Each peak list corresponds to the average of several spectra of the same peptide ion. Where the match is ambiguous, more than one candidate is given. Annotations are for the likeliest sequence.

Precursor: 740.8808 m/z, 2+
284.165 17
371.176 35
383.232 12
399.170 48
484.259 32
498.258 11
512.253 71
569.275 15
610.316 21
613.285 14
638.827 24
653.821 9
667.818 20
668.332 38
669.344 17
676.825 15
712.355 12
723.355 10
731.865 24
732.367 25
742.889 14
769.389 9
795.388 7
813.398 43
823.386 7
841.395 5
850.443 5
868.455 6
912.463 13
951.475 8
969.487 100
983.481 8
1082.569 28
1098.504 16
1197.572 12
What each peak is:
y2+ 284.165
a4+ 371.176
y3+ 383.232
b4+ 399.170
a5+ 484.259
y4+ 498.258
b5+ 512.253
b6+ 569.275
y11++ 610.316
y5+ 613.285
y12++ 638.827
b13++ 667.818
y6+ 712.355
parent-H2O++ 731.865
parent-H2O++ isotope 732.367
b8+ 769.389
y7-H2O+ 795.388
y7+ 813.398
b9-H2O+ 850.443
b9+ 868.455
y8+ 912.463
y9-H2O+ 951.475
y9+ 969.487
b10+ 983.481
y10+ 1082.569
b11+ 1098.504
b12+ 1197.572
Peptide call: GFGHIGVTVDDVHK [high, 99%]
Elemental formula: C66H101N19O20
Calculated monoisotopic mass: 1479.7470 Da
Bond coverage: 12 of 13

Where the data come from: This sample is of Zea mays origin. Fragmentation was done with CID.